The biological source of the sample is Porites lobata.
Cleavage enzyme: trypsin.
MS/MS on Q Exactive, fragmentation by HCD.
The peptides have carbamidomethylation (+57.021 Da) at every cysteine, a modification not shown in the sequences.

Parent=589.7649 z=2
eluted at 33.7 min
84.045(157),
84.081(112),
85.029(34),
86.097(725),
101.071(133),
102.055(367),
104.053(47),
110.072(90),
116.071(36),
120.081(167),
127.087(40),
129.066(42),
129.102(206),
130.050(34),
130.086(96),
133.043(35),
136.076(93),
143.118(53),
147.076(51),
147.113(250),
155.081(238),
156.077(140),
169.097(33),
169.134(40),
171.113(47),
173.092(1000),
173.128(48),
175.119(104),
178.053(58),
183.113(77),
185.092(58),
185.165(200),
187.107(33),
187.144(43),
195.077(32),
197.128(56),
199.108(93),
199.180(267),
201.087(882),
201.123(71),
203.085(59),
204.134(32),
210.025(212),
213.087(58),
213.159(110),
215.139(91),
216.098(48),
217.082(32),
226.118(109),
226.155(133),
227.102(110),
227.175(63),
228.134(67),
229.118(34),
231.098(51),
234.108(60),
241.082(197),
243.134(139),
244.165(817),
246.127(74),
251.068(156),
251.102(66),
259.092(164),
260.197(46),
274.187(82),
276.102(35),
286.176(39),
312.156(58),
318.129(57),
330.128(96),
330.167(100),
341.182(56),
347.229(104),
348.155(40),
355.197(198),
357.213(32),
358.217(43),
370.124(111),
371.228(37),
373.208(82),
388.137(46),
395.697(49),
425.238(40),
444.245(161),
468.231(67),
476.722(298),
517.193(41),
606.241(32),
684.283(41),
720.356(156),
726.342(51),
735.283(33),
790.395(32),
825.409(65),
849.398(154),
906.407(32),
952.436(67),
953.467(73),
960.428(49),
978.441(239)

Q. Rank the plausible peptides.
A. AEEEEFAEPK, 99%

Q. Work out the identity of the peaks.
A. 147.113 is y1+, 244.165 is y2+, 373.208 is y3+, 444.245 is y4+, 720.356 is y6+, 849.398 is y7+, 978.441 is y8+, 201.087 is b2+, 330.128 is b3+, 735.283 is b6+, 129.102 is y1-H2O+, 130.086 is y1-NH3+, 226.155 is y2-H2O+, 355.197 is y3-H2O+, 960.428 is y8-H2O+, 173.092 is a2+, 348.155 is int(EFA), 370.124 is int(EEE-H2O), 388.137 is int(EEE), 84.045 is imm E-H2O, 84.081 is imm K-NH3, 102.055 is imm E, 120.081 is imm F